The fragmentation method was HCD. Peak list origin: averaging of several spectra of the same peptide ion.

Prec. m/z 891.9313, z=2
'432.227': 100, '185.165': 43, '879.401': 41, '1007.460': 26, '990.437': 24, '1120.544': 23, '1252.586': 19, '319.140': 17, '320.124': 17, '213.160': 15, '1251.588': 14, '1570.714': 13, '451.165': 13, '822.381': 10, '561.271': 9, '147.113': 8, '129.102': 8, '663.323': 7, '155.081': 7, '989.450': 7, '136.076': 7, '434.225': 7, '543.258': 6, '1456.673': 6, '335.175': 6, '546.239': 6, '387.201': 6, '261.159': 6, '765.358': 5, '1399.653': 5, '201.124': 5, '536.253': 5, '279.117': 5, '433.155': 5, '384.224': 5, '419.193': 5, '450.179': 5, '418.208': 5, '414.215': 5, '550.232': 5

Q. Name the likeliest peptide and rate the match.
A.
1. VINGF[Deamidated]MIQGGGFEPGMK, probability 99%

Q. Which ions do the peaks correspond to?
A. 129.102 [y1-H2O], 147.113 [y1], 155.081 [int PG], 185.165 [a2], 213.160 [b2], 319.140 [int GGGF], 320.124 [int NGF[Deamidated]], 335.175 [y3], 384.224 [b4], 414.215 [y4-H2O], 432.227 [y4], 451.165 [int NGF[Deamidated]M], 543.258 [y5-H2O], 561.271 [y5], 663.323 [b6], 765.358 [y7], 822.381 [y8], 879.401 [y9], 989.450 [y10-H2O], 990.437 [y10-NH3], 1007.460 [y10], 1120.544 [y11], 1251.588 [y12], 1252.586 [y12 13C], 1570.714 [y15]

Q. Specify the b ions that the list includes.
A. b2, b4 and b6.

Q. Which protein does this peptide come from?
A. Peptidyl-prolyl cis-trans isomerase B (ppiB, P23869), residues 44 to 60.